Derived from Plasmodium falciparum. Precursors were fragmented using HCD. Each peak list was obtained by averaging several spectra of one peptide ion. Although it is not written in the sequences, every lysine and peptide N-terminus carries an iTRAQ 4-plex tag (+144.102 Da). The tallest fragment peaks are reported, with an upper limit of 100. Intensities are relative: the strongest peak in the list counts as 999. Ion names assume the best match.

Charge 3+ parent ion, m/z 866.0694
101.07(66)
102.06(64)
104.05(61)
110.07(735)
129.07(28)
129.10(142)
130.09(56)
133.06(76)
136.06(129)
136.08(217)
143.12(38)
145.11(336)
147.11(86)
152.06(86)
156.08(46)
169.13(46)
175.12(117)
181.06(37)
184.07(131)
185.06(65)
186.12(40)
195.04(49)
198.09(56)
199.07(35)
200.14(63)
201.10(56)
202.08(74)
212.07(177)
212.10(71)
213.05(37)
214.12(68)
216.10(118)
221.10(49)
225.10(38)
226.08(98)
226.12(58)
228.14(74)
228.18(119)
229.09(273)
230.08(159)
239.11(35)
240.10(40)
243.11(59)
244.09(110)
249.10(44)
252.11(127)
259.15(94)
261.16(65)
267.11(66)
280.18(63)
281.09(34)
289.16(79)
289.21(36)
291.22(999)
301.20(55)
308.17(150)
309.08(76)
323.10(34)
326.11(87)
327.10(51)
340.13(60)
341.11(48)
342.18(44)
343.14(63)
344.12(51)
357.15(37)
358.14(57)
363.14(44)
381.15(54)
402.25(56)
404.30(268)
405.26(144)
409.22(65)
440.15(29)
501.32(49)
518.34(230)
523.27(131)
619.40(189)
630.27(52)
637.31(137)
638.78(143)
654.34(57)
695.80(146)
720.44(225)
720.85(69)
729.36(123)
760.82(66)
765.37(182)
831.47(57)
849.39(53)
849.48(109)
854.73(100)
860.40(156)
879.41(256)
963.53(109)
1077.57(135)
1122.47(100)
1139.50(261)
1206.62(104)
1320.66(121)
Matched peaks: 291.22 -> y1, 404.30 -> y2, 518.34 -> y3, 619.40 -> y4, 720.44 -> y5, 849.48 -> y6, 963.53 -> y7, 1077.57 -> y8, 1206.62 -> y9, 1320.66 -> y10, 729.36 -> y11^2, 308.17 -> b1, 409.22 -> b2, 523.27 -> b3, 637.31 -> b4, 765.37 -> b5, 879.41 -> b6, 1139.50 -> b8, 638.78 -> b9^2, 695.80 -> b10^2, 501.32 -> y3-NH3, 831.47 -> y6-H2O, 720.85 -> y11-NH3^2, 1122.47 -> b8-NH3, 630.27 -> b9-NH3^2, 280.18 -> a1, 860.40 -> p-NH3^3, 198.09 -> TN-H2O internal, 200.14 -> NI-CO internal, 201.10 -> NN-CO internal, 216.10 -> TN internal, 226.08 -> NE-H2O internal, 228.14 -> NI internal, 229.09 -> NN internal, 239.11 -> EH-CO internal, 243.11 -> NQ internal, 244.09 -> NE internal, 249.10 -> EH-H2O internal, 252.11 -> HN internal, 267.11 -> EH internal, 340.13 -> NEN-H2O internal, 357.15 -> NNQ internal, 358.14 -> NEN internal, 363.14 -> EHN-H2O internal, 381.15 -> EHN internal, 101.07 -> imm. Q, 102.06 -> imm. E, 104.05 -> imm. M, 110.07 -> imm. H, 136.08 -> imm. Y, 145.11 -> intact tag
Peptide call: YTNNQNMEHNENNETTNIK
Estimated probability: 99%
Close rivals: none found
Modified residues: only the fixed ones; Molecular formula: C100[13C]6H166N32[15N]2O40S; Theoretical neutral mass: 2595.1863 Da; Matched intensity: 69%